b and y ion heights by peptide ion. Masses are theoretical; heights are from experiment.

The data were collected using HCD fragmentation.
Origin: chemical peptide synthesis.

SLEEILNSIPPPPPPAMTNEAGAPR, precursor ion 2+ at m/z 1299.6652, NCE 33
175.119 9 y1
201.123 5 b2
272.172 3 y2
330.166 4 b3
459.209 18 b4
572.293 12 b5
606.296 11 y12^2
654.822 13 y13^2
685.377 4 b6
703.348 25 y14^2
751.875 8 y15^2
800.401 10 y16^2
1211.584 6 y12
1308.636 9 y13
1405.689 15 y14
1502.742 8 y15
1599.795 100 y16

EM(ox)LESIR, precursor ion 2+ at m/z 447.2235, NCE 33
175.119 30 y1
288.203 4 y2
375.235 42 y3
382.702 1 y6^2
390.169 2 b3
504.278 74 y4
617.362 100 y5
764.397 3 y6

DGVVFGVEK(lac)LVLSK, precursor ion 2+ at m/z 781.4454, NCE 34
147.113 8 y1
173.056 10 b2
234.145 18 y2
272.124 100 b3
347.229 20 y3
371.193 15 b4
446.297 17 y4
494.308 1 y8^2
502.258 1 b9^2
518.261 2 b5
559.381 12 y5
575.282 3 b6
596.353 3 y10^2
674.351 1 b7
759.497 11 y6
888.540 22 y7
987.608 9 y8
1003.509 2 b9
1044.630 54 y9
1116.594 2 b10
1191.698 45 y10
1290.767 13 y11

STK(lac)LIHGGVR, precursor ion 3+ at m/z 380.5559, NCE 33
175.119 50 y1
189.087 8 b2
263.148 85 y5^2
274.187 3 y2
319.690 17 y6^2
331.209 10 y3
376.232 15 y7^2
388.230 100 y4
389.203 5 b3
476.290 8 y8^2
525.289 89 y5
638.373 56 y6
751.457 36 y7

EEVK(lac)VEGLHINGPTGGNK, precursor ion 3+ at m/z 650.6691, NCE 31
131.081 4 y2^2
147.113 100 y1
188.103 1 y4^2
259.092 27 b2
261.156 33 y2
318.177 3 y3
358.161 5 b3
422.208 3 b7^2
476.246 2 y5
478.750 2 b8^2
497.757 18 y10^2
554.299 5 y11^2
558.277 1 b4
573.299 17 y6
582.810 13 y12^2
630.321 8 y7
647.331 33 y13^2
696.865 31 y14^2
737.880 1 b13^2
744.363 19 y8
788.404 8 b14^2
796.923 36 y15^2
846.457 9 y16^2
857.448 10 y9
956.494 5 b8
994.506 1 y10
1164.612 9 y12
1293.655 1 y13
1392.723 1 y14

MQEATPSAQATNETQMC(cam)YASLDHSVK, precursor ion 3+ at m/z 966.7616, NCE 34
147.113 51 y1
260.106 100 b2
389.149 69 b3
470.272 52 y4
561.234 31 b5
785.415 48 y7
1179.546 62 y10
1310.587 63 y11
1539.693 36 y13

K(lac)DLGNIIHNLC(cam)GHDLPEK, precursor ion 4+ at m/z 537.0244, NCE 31
147.113 100 y1
187.108 8 y3^2
276.155 16 y2
316.150 45 b2
373.208 30 y3
429.234 11 b3
482.267 6 b8^2
486.256 5 b4
486.292 15 y4
539.288 2 b9^2
591.782 1 y10^2
595.830 1 b10^2
600.299 30 b5
601.319 10 y5
675.845 12 b11^2
704.356 1 b12^2
795.400 9 y7
826.467 1 b7
858.928 1 y15^2

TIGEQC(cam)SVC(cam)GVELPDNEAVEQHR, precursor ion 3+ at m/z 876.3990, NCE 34
175.119 100 y1
215.139 26 b2
272.160 18 b3
312.178 28 y2
401.203 48 b4
868.427 9 y7
876.902 22 y15^2

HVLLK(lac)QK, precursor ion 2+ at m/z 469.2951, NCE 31
147.113 51 y1
237.135 95 b2
275.171 20 y2
332.213 19 b5^2
350.219 12 b3
463.303 11 b4
475.287 21 y3
588.372 19 y4
663.419 17 b5
701.456 100 y5
791.477 4 b6
800.524 47 y6

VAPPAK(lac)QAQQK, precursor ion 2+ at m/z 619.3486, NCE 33
147.113 5 y1
171.113 4 b2
275.171 2 y2
403.230 1 y3
474.267 3 y4
485.769 18 y8^2
534.296 100 y9^2
602.326 1 y5
802.442 3 y6
873.479 4 y7
970.532 17 y8
1067.584 9 y9

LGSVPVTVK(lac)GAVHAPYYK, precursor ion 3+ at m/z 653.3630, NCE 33
147.113 69 y1
171.113 69 b2
258.145 100 b3
310.176 44 y2
473.239 10 y3
570.292 96 y4
603.319 33 y10^2
641.329 31 y5
703.377 60 y12^2
752.912 24 y13^2
778.388 30 y6
801.438 91 y14^2
877.457 17 y7
948.494 20 y8
1005.515 99 y9
1205.631 66 y10
1304.700 23 y11
1405.747 40 y12